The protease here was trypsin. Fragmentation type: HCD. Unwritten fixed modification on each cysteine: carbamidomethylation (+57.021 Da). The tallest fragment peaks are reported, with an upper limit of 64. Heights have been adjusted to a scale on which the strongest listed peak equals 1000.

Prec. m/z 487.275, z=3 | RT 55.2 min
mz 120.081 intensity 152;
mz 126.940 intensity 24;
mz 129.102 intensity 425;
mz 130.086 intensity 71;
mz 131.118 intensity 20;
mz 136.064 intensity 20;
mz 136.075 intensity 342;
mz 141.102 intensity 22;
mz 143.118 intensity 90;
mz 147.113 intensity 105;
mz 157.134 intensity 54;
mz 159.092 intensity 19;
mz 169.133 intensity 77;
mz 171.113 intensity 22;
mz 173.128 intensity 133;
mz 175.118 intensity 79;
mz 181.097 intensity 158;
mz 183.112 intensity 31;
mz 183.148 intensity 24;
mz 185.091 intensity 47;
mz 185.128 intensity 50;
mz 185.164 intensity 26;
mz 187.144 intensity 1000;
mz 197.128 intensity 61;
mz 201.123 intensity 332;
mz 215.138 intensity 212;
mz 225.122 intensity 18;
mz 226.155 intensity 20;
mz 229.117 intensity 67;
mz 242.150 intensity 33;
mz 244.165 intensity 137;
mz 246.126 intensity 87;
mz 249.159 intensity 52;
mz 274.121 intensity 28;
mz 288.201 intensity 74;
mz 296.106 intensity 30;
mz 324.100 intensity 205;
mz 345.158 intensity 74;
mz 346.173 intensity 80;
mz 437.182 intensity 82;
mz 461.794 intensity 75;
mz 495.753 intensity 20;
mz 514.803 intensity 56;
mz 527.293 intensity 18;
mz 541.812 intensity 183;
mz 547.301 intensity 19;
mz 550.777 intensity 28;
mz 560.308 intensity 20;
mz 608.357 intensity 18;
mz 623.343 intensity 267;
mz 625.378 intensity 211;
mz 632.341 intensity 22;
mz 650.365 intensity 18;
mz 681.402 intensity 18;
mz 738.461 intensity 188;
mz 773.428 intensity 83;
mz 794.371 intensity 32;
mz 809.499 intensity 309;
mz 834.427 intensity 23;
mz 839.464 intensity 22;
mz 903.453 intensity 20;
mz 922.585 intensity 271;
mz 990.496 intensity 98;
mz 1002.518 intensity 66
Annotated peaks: 147.113 y1, 244.165 y2, 625.378 y6, 738.461 y7, 809.499 y8, 922.585 y9, 461.794 y9(2+), 541.812 y10(2+), 623.343 y11(2+), 215.138 b2, 129.102 y1-H2O, 130.086 y1-NH3, 226.155 y2-H2O, 608.357 y6-NH3, 197.128 b2-H2O, 187.144 a2, 143.118 internal-LG-CO, 157.134 internal-LA-CO, 171.113 internal-LG, 185.128 internal-LA, 242.150 internal-ALG, 246.126 internal-CL-CO, 274.121 internal-CL, 296.106 internal-YC-CO, 324.100 internal-YC, 345.158 internal-CLA, 437.182 internal-LYC, 136.075 Y immonium
Suggested sequence: TLYCLALGRPAPK, 99%
Mods: only the fixed ones
Molecular formula: C66H110N18O17S
Intensity explained: 70%
Bonds covered: 8 of 12
Neutral mass: 1458.803 Da